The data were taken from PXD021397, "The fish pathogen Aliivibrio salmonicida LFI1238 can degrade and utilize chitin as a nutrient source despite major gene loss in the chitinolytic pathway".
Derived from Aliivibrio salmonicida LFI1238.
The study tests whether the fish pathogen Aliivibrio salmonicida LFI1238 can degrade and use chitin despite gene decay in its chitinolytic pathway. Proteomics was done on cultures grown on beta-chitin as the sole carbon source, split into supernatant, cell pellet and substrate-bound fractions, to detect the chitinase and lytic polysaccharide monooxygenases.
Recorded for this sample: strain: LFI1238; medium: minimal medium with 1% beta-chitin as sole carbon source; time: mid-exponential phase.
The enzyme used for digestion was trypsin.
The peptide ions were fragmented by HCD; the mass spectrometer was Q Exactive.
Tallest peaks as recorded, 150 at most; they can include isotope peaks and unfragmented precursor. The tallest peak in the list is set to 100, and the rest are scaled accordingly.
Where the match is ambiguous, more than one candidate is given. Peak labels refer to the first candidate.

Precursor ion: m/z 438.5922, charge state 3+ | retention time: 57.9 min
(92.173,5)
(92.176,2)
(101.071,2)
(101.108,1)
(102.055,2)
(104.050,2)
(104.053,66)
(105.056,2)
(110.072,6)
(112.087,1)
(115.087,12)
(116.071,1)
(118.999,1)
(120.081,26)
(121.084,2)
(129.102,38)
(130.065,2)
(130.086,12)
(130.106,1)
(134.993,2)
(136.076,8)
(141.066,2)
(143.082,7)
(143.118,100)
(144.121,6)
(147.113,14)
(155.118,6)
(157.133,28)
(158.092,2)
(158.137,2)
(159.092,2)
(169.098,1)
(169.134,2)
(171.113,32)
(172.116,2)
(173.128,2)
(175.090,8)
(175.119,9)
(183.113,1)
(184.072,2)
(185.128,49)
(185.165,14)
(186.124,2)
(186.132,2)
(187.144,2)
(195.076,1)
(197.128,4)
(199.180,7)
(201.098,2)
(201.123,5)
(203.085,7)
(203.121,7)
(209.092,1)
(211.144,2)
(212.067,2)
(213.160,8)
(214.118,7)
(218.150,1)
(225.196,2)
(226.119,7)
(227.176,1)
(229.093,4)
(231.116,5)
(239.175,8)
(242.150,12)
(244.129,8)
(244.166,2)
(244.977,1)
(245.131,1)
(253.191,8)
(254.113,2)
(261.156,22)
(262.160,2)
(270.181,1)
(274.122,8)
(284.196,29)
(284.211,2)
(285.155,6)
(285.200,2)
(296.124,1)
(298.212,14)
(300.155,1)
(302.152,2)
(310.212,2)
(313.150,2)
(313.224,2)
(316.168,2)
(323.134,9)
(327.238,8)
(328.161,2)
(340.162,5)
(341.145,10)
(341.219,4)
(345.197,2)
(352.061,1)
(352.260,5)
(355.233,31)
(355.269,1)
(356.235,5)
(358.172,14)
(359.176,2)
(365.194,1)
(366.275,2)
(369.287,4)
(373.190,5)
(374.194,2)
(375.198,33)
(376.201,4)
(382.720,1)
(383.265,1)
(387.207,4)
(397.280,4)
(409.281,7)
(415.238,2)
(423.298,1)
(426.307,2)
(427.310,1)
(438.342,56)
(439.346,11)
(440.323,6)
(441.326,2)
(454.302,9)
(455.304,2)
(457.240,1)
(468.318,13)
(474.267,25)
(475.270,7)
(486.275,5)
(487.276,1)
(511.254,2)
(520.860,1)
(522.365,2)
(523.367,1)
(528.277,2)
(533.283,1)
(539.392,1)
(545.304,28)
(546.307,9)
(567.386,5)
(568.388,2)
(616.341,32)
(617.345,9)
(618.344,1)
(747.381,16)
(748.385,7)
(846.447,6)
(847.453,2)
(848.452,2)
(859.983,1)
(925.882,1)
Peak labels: 101.108 -> imm(K); 104.053 -> imm(M); 105.056 -> imm(M) iso1; 115.087 -> AA-CO internal; 129.102 -> y1-H2O+; 130.086 -> y1-NH3+; 130.106 -> y1-H2O+ iso1; 143.082 -> AA internal; 143.118 -> a2+; 144.121 -> a2+ iso1; 147.113 -> y1+; 157.133 -> IA-CO internal; 158.137 -> IA-CO internal iso1; 171.113 -> b2+; 172.116 -> b2+ iso1; 175.090 -> MA-CO internal; 185.128 -> IA internal; 185.165 -> LV-CO internal; 186.124 -> VN-CO internal; 186.132 -> IA internal iso1; 199.180 -> LI-CO internal; 201.098 -> NN-CO internal; 203.085 -> MA internal; 203.121 -> VM-CO internal; 213.160 -> LV internal; 214.118 -> VN internal; 227.176 -> LI internal; 229.093 -> NN internal; 231.116 -> VM internal; 242.150 -> AAV internal; 244.129 -> y2-NH3+; 245.131 -> y2-NH3+ iso1; 261.156 -> y2+; 262.160 -> y2+ iso1; 274.122 -> MAA internal; 284.196 -> b3+; 285.155 -> AVN internal; 285.200 -> b3+ iso1; 298.212 -> LIA internal; 302.152 -> VMA internal; 327.238 -> a4+; 328.161 -> VNN internal; 355.233 -> b4+; 356.235 -> b4+ iso1; 358.172 -> y3-NH3+; 359.176 -> y3-NH3+ iso1; 373.190 -> VMAA internal; 374.194 -> VMAA internal iso1; 375.198 -> y3+; 376.201 -> y3+ iso1; 397.280 -> IALV internal; 415.238 -> ALVM internal; 440.323 -> a5+; 441.326 -> a5+ iso1; 457.240 -> y4-NH3+; 468.318 -> b5+; 474.267 -> y4+; 475.270 -> y4+ iso1; 528.277 -> y5-NH3+; 539.392 -> a6+; 545.304 -> y5+; 546.307 -> y5+ iso1; 567.386 -> b6+; 568.388 -> b6+ iso1; 616.341 -> y6+; 617.345 -> y6+ iso1; 618.344 -> y6+ iso2; 747.381 -> y7+; 748.385 -> y7+ iso1; 846.447 -> y8+; 847.453 -> y8+ iso1; 848.452 -> y8+ iso2
Sequence: GLIALVMAAVNNK - near certain
Modified residues: none; Formula: C58H104N16O16S; Calculated monoisotopic mass: 1312.7537 Da; Bonds covered: 11 of 12; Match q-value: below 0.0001; Protein match: Fe-S metabolism associated domain-containing protein (VSAL_I0689, B6EGF8); Organism: Aliivibrio salmonicida; Observed mass: 1312.755 Da; Residues the ladder does not order: G1-L2